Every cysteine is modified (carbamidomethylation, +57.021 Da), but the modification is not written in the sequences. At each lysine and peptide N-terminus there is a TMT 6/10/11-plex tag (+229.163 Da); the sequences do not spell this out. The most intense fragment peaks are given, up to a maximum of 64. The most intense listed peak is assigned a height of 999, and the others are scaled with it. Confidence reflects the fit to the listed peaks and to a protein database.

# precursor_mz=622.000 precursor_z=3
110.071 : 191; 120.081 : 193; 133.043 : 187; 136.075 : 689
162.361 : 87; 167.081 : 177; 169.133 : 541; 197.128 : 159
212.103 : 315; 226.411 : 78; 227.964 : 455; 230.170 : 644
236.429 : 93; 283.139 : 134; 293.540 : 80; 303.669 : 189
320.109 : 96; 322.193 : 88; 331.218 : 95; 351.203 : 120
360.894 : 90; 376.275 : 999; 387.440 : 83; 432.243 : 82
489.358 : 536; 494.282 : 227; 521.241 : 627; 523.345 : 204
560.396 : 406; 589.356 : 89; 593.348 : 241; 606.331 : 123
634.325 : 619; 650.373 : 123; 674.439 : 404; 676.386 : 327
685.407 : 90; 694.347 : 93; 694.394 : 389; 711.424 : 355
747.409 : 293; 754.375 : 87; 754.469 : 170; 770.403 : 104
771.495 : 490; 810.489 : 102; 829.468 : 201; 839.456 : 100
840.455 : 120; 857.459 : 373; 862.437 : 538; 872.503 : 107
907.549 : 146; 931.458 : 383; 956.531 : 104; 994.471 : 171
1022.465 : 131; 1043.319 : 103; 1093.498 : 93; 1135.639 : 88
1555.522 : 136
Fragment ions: 376.275 [y1]; 489.358 [y2]; 560.396 [y3]; 674.439 [y4]; 771.495 [y5]; 521.241 [b2]; 634.325 [b3]; 747.409 [b4]; 862.437 [b5]; 1022.465 [b6]; 1093.498 [b7]; 754.469 [y5-17]; 606.331 [a3]; 994.471 [a6]; 283.139 [APN internal]; 133.043 [imm. C(cam)]; 230.170 [intact tag]
Peptide matches:
#1 MCILDCAPNALK | near certain
Cleavages seen: 10 of 11; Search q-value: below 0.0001; Measured neutral mass: 1862.978 Da

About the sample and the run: The sample material stems from Drosophila melanogaster. 18-24 h embryos lysed in NP40 buffer; anti-HA magnetic bead IP; methanol/chloroform precipitation, trypsin digestion, TMT10plex labelling, pooled; MudPIT (C18/SCX) nanoLC-MS/MS with data-dependent HCD on Orbitrap. Recorded for this sample: material: embryos; time: 18-24 h after egg laying; extract: anti-HA immunoprecipitation; mixed conditions: BRWD3-HA IP and Oregon-R control IP, 3 replicates each. Digested with trypsin. Data were collected with HCD fragmentation on Orbitrap Fusion.